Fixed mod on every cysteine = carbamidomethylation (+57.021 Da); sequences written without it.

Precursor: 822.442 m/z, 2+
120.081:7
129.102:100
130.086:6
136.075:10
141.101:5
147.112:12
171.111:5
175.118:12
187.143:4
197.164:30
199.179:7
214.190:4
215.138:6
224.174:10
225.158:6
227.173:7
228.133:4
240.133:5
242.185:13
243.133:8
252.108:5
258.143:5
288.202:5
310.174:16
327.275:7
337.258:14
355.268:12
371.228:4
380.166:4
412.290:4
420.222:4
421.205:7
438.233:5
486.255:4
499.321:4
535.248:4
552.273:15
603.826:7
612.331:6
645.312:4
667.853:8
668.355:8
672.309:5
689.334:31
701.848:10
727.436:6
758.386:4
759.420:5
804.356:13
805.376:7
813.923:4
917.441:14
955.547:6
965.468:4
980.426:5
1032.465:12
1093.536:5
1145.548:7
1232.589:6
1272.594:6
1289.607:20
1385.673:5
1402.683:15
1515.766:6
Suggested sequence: KLLGSLDIDHNQYK (confidence 99%)
Formula: C73H118N20O23
Monoisotopic mass: 1642.8679 Da
Backbone bonds with an ion: 13 of 13
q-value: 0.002
Measured neutral mass: 1642.869 Da
Peptide ends: one end was not made by the enzyme
Residues the ladder does not order: none
Peak labels:
129.10	y1-18
130.09	y1-17
136.08	imm. Y
147.11	y1
171.11	int LG
199.18	int LL-28
214.19	a2
224.17	b2-18
225.16	b2-17
227.17	int LL
240.13	int LGS-18
242.19	b2
252.11	int HN
258.14	int LGS
310.17	y2
327.28	a3
337.26	b3-18
355.27	b3
371.23	int LLGS
380.17	int HNQ
412.29	b4
420.22	y3-18
421.21	y3-17
438.23	y3
499.32	b5
535.25	y4-17
552.27	y4
603.83	b11(2+)
645.31	y11(2+)
667.85	b12(2+)
668.36	b12(2+) iso1
672.31	y5-17
689.33	y5
701.85	y12(2+)
727.44	b7
758.39	y13(2+)
804.36	y6
813.92	precursor-17(2+)
917.44	y7
955.55	b9
1032.47	y8
1145.55	y9
1232.59	y10
1272.59	y11-17
1289.61	y11
1385.67	y12-17
1402.68	y12
1515.77	y13

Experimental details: The sample was prepared from Sus scrofa domesticus. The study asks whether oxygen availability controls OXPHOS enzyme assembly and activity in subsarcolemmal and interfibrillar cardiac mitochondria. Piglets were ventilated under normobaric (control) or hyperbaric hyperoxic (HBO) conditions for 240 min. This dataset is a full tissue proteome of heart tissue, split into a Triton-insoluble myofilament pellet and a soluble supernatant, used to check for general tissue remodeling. Proteins were cut into peptides with trypsin. Instrument: Q Exactive; fragmentation: HCD.